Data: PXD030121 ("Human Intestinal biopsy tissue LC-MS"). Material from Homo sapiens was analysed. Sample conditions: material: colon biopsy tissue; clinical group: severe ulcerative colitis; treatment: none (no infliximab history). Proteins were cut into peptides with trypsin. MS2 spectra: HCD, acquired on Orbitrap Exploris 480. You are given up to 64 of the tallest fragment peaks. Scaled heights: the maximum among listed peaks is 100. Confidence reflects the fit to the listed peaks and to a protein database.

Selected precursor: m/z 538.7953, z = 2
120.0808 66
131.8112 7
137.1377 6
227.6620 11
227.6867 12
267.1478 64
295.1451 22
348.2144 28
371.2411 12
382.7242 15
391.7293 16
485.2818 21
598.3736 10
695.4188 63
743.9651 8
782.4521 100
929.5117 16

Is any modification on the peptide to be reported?
The answer is no.

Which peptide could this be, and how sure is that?
FFSPLNPVR
Certainty: 99%
Close rivals: -

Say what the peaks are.
m/z 371.2411: y3 +PVR
m/z 485.2818: y4 +N
m/z 598.3736: y5 +L
m/z 695.4188: y6 +P
m/z 348.2144: y6^2
m/z 782.4521: y7 +S
m/z 391.7293: y7^2
m/z 929.5117: y8 +F
m/z 295.1451: b2 +FF
m/z 382.7242: y7-18^2
m/z 267.1478: a2
m/z 120.0808: immonium F

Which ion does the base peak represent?
m/z 782.4521 represents y7, namely the last 7 residues (SPLNPVR), charge 1+.

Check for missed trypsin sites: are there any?
None were missed.